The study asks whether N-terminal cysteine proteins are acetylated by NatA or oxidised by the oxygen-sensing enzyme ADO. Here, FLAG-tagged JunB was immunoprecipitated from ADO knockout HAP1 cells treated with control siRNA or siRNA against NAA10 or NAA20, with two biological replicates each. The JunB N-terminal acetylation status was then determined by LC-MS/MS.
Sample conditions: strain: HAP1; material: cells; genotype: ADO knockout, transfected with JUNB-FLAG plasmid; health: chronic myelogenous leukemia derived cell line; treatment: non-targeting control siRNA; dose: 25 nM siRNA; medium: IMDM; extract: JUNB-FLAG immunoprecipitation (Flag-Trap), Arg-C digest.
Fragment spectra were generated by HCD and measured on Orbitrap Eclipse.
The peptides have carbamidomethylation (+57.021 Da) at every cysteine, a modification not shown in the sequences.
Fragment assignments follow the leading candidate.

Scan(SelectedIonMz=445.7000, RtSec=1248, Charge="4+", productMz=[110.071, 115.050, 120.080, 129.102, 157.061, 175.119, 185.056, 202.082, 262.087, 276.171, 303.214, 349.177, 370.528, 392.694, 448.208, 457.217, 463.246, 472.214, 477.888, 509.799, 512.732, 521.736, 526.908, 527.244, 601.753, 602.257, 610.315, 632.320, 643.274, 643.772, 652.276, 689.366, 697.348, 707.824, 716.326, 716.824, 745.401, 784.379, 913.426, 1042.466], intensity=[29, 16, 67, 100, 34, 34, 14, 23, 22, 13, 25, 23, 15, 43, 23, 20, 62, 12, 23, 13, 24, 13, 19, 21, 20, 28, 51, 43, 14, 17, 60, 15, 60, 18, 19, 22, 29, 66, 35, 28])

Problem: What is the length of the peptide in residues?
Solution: It has 14 residues.

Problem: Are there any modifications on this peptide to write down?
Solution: The answer is no.

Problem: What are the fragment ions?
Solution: 175.119 y1 +R | 303.214 y2 +K | 463.246 y3 +C | 610.315 y4 +F | 697.348 y5 +S | 349.177 y5++ | 784.379 y6 +S | 392.694 y6++ | 913.426 y7 +E | 457.217 y7++ | 1042.466 y8 +E | 521.736 y8++ | 601.753 y9++ +C | 652.276 y10++ +T | 716.326 y11++ +K | 477.888 y11+++ | 526.908 y12+++ +F | 202.082 b2 +SN | 448.208 y7-H2O++ | 512.732 y8-H2O++ | 643.274 y10-H2O++ | 185.056 b2-NH3 | 262.087 int(TC) | 276.171 int(FK) | 120.080 immonium F | 527.244 y12+++ 13C | 602.257 y9++ 13C | 643.772 y10-H2O++ 13C | 716.824 y11++ 13C

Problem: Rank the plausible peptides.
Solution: SNFKTCEESSFCKR (prob. 99%)

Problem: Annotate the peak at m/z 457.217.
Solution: The peak at m/z 457.217 comes from y7++, that is, the last 7 residues (ESSFCKR), charge 2+.

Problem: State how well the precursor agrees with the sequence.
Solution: The error is -0.4 ppm, given a calculated m/z of 445.7002.

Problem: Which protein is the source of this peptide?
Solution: Neutral alpha-glucosidase AB (GANAB, Q14697), residues 36 to 49.